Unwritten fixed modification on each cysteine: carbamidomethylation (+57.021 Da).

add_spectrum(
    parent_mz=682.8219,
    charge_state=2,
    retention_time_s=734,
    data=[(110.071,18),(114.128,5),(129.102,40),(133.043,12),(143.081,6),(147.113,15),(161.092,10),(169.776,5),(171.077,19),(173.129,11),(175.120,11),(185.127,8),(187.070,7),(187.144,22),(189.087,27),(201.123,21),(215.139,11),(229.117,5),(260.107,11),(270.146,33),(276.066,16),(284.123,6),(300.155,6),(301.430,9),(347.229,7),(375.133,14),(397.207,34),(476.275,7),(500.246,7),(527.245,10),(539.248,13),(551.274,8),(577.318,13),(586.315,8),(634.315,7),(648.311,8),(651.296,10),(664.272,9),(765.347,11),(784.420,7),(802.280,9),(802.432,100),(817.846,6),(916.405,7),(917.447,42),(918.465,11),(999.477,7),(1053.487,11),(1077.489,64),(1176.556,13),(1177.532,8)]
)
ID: STVCDPQTETVK
Probability: 99%
Error: +0.2 ppm
Intensity explained: 58%
Backbone bonds with an ion: 7 of 11
Protein match: Unconventional myosin-VIIb isoform X1 (myo7ba, A0AB32TRG3)
Location: 705-716
Order taken from the database: S1-T2, C4-D5, P6-Q7, T10-V11
Fragment matches: 129.102 is y1-H2O, 133.043 is immonium C(cam), 147.113 is y1, 161.092 is a2, 171.077 is b2-H2O, 173.129 is int TV-CO, 189.087 is b2, 201.123 is int TV, 260.107 is int VC, 270.146 is b3-H2O, 276.066 is int CD, 347.229 is y3, 375.133 is int VCD, 476.275 is y4, 539.248 is y9++, 577.318 is y5, 784.420 is y7-H2O, 802.432 is y7, 1077.489 is y9, 1176.556 is y10

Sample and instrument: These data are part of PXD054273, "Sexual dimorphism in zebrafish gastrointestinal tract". The origin of the sample is Danio rerio. The protease used was trypsin. For these measurements the instrument was Q Exactive HF and fragmentation was done by HCD.